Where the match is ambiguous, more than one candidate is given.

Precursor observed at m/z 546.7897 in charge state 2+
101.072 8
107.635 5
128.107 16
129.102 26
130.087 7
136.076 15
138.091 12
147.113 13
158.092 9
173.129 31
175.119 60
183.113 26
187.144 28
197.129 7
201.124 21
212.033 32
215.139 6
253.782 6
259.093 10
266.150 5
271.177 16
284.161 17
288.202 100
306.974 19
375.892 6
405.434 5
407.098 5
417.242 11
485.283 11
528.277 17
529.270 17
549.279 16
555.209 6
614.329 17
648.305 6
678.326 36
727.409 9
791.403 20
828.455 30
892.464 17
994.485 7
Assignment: VTTLENM[Oxidation]IR 99%
Modifications: oxidation on M7
Precursor error: +0.3 ppm
Share of listed intensity explained: 65%
Backbone bonds with an ion: 6 of 8
Protein: Transcription elongation factor GreA (greA, P80240)
Protein positions: 65-73
Species: Bacillus subtilis
Observed mass: 1091.565 Da
Order not fixed by the main ion series: V1-T2, N6-M7
Marked peaks:
- y1-NH3, 158.092
- a2, 173.129
- y1, 175.119
- b2-H2O, 183.113
- int. TL-CO, 187.144
- int. TL-H2O, 197.129
- b2, 201.124
- int. TL, 215.139
- y2-NH3, 271.177
- b3-H2O, 284.161
- y2, 288.202
- y4-CH4SO, 485.283
- y4, 549.279
- y5-CH4SO, 614.329
- y5, 678.326
- y6-CH4SO, 727.409
- y6, 791.403
- y7-CH4SO, 828.455
- y7, 892.464

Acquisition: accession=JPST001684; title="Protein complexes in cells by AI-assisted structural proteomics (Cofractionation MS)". The sample was taken from Bacillus subtilis subsp. subtilis str. 168. Digest: trypsin. Data were collected on Q Exactive.